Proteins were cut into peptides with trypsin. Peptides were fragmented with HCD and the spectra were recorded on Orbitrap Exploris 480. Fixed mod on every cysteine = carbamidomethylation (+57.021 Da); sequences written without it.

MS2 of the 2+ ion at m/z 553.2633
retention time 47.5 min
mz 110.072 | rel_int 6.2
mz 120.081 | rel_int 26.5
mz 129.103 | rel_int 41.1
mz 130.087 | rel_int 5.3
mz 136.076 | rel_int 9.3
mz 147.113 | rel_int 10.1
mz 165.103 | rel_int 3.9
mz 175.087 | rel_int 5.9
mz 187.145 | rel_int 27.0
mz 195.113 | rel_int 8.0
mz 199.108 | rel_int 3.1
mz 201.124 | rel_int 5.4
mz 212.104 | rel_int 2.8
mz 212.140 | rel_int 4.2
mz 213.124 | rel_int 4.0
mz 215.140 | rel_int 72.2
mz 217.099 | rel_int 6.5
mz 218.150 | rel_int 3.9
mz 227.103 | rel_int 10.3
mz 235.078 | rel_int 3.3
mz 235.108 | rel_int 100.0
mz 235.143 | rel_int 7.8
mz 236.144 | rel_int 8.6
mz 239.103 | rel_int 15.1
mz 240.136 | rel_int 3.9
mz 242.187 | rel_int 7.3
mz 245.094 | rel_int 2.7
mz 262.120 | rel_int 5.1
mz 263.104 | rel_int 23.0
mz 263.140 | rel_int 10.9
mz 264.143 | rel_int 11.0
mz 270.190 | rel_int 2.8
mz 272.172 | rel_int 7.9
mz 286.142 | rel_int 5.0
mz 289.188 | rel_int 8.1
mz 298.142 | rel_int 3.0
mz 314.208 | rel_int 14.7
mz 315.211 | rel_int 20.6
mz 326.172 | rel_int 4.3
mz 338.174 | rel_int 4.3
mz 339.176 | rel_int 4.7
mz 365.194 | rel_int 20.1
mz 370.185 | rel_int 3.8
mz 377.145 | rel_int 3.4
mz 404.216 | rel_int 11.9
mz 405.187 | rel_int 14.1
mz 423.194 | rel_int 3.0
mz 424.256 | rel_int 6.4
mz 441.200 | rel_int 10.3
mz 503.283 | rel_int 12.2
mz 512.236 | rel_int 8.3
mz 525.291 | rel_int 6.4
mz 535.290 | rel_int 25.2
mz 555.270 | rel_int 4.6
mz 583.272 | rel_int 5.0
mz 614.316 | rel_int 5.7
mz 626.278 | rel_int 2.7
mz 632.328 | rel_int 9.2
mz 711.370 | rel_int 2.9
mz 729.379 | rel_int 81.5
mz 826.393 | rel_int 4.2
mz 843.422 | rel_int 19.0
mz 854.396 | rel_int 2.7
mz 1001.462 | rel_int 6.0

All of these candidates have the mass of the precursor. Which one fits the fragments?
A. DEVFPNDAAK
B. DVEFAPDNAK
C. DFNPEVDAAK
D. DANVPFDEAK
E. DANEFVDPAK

Choice C, DFNPEVDAAK. b and y ions that find a matching peak: 4 for A, 2 for B, 11 for C, 2 for D and 2 for E.

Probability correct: 0.99
Peak annotations:
120.081	imm(F)
129.103	y1-H2O
130.087	y1-NH3
147.113	y1
199.108	internal-PE-CO
201.124	y2-NH3
212.104	internal-NP
218.150	y2
227.103	internal-PE
235.108	a2
245.094	b2-H2O
262.120	internal-FN
263.104	b2
286.142	internal-VDA
289.188	y3
326.172	internal-PEV
365.194	y7++
377.145	b3
404.216	y4
441.200	internal-PEVD
503.283	y5
512.236	internal-PEVDA
583.272	internal-PEVDAA
614.316	y6-H2O
632.328	y6
711.370	y7-H2O
729.379	y7
826.393	y8-NH3
843.422	y8